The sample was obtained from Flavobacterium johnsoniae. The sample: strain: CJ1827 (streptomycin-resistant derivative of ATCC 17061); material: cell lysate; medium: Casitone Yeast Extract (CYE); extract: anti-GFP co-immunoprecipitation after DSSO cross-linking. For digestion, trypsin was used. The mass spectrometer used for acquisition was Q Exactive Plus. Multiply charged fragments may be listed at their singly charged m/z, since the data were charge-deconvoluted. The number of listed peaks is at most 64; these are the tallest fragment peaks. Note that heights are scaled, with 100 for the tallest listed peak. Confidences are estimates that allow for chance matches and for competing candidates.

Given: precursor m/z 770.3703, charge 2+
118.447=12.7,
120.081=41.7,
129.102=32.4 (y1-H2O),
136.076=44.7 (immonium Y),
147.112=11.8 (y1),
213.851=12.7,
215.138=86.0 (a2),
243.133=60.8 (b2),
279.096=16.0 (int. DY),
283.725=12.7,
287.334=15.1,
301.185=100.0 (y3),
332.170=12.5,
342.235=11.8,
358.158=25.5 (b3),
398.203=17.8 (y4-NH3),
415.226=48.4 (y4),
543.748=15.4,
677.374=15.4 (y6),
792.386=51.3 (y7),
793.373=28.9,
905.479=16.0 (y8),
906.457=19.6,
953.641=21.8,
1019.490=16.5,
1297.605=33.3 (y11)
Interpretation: LEDYNIDYVNPGK (confidence 0.99)
Mods: none
Calculated monoisotopic mass: 1538.7253 Da
Intensity explained: 72%
Cleavages seen: 8 of 12
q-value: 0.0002
Neutral mass: 1538.726 Da
Order not shown by the fragments: L1-E2, Y4-N5, Y8-V9, P11-G12